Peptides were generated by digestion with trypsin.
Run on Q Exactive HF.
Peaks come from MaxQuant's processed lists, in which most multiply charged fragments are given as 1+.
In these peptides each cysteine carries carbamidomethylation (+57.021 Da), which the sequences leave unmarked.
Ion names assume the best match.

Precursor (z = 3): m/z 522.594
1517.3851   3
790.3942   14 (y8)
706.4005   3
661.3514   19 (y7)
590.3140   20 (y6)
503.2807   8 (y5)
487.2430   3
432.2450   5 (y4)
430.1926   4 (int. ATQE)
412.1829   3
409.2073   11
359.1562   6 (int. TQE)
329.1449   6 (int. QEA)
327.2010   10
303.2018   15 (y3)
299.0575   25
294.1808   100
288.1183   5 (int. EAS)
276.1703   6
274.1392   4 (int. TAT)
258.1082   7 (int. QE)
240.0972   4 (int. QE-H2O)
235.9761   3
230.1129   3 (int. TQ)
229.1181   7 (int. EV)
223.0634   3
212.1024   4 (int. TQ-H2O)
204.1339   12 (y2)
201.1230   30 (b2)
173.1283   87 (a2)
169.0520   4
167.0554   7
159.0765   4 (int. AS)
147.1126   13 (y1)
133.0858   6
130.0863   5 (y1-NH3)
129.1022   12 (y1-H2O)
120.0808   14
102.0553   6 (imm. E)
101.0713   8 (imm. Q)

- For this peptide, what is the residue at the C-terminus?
  K, that is, lysine.

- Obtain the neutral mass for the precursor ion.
  In daltons, 1564.760, from (m/z − 1.00728) × 3.

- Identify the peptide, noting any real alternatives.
  SLSSTATQEASAEVGK
Certainty: 0.99

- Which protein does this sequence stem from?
  Large ribosomal subunit protein uL18 (rplR, P73305), residues 64 to 79.

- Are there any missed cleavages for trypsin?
  No site was missed.

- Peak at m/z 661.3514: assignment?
  The identity of the m/z 661.3514 peak is y7: the last 7 residues (ASAEVGK), charge 1+.

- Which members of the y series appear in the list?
  y1, y2, y3, y4, y5, y6, y7 and y8.